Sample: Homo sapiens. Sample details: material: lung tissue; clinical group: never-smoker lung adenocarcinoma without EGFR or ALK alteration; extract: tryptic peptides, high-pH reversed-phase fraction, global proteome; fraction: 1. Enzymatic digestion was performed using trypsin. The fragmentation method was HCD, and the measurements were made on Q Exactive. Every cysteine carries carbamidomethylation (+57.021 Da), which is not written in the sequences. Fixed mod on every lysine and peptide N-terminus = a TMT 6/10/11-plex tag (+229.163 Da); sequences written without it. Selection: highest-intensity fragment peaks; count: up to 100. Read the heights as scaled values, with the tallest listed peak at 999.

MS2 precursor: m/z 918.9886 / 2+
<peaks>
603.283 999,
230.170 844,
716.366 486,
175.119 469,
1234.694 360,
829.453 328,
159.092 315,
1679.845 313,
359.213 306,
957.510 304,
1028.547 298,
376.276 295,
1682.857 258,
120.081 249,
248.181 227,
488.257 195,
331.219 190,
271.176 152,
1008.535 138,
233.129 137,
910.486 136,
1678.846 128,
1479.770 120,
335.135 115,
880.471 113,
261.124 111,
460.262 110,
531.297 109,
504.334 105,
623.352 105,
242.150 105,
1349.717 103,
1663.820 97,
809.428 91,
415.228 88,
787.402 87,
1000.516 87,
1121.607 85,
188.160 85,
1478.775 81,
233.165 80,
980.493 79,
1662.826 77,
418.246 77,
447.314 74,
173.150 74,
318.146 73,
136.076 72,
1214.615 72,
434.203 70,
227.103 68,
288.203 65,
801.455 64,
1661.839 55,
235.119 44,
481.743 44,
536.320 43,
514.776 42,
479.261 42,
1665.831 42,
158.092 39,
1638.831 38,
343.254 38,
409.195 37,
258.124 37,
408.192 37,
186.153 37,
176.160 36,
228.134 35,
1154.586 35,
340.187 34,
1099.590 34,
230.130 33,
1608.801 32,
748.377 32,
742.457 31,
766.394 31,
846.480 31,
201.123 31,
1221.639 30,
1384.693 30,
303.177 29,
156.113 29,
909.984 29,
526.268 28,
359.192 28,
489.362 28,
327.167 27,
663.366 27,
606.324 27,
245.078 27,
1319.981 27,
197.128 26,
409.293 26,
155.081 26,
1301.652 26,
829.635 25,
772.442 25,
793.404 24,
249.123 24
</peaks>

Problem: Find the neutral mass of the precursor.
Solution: 1835.963 Da, i.e. (m/z − 1.00728) × 2.

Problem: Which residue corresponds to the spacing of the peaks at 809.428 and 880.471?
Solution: Delta = 71.043; match: alanine (A) (residue mass 71.037).

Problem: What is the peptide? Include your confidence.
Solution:
#1 EEDLLQAWSTFIR [99%]

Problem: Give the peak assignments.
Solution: 175.119 y1; 288.203 y2; 536.320 y4; 623.352 y5; 809.428 y6; 880.471 y7; 1008.535 y8; 1121.607 y9; 1234.694 y10; 1349.717 y11; 1478.775 y12; 359.213 b1; 488.257 b2; 603.283 b3; 716.366 b4; 829.453 b5; 957.510 b6; 1028.547 b7; 1214.615 b8; 1301.652 b9; 158.092 y1-NH3; 271.176 y2-NH3; 418.246 y3-NH3; 606.324 y5-NH3; 1384.693 b10-H2O; 331.219 a1; 460.262 a2; 801.455 a5; 909.984 prec-H2O++; 910.486 prec-NH3++; 230.130 internal AW-CO; 242.150 internal LQ; 245.078 internal ED; 249.123 internal TF; 258.124 internal AW; 120.081 immonium F; 159.092 immonium W; 230.170 cleaved tag; 1479.770 y12 13C

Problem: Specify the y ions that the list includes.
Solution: y1, y2, y4, y5, y6, y7, y8, y9, y10, y11 and y12.

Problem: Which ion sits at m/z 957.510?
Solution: That peak, m/z 957.510, is b6: the first 6 residues (EEDLLQ), charge 1+.

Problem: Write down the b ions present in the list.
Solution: b1, b2, b3, b4, b5, b6, b7, b8 and b9.

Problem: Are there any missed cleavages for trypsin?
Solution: No missed cleavages.